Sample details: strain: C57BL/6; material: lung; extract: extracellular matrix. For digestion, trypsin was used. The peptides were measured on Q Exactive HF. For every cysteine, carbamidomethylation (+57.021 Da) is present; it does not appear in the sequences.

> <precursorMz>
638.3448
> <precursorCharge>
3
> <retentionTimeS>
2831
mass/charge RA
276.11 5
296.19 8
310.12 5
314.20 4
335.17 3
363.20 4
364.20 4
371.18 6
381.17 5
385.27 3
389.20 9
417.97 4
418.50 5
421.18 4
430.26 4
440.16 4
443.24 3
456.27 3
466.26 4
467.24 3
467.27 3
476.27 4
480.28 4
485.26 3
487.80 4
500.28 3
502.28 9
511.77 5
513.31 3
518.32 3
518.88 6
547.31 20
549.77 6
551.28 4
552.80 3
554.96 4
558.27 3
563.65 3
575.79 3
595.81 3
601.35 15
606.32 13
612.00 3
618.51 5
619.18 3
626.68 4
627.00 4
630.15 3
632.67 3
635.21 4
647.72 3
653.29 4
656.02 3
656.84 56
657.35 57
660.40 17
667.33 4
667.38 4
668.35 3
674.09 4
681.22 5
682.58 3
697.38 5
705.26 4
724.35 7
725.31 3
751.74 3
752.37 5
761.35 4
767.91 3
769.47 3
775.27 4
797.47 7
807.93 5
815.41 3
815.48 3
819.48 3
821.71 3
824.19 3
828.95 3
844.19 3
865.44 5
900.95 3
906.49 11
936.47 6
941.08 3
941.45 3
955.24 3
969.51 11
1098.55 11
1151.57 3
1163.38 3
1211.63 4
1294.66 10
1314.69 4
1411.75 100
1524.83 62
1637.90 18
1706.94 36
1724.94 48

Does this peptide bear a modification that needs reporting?
The answer is no.

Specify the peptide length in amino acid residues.
It contains 18 residues.

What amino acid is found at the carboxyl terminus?
R, that is, arginine.

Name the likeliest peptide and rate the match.
TSSLLVTLEDGHIALSTR
Match probability: 0.99

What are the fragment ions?
276.11 = b3; 363.20 = y3; 371.18 = b4-H2O; 389.20 = b4; 476.27 = y4; 485.26 = y9++; 502.28 = b5; 547.31 = y5; 549.77 = y10++; 601.35 = b6; 606.32 = y11++; 632.67 = parent-NH3+++; 656.84 = y12++; 657.35 = y12++ M+1; 660.40 = y6; 697.38 = y13-H2O++; 797.47 = y7; 815.48 = b8; 819.48 = y15++; 906.49 = y17++; 969.51 = y9; 1098.55 = y10; 1211.63 = y11; 1294.66 = y12-H2O; 1411.75 = y13; 1524.83 = y14; 1637.90 = b16; 1706.94 = y16-H2O; 1724.94 = y16

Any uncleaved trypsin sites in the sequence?
No.

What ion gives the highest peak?
The m/z 1411.75 peak is y13, meaning the last 13 residues (VTLEDGHIALSTR), charge 1+.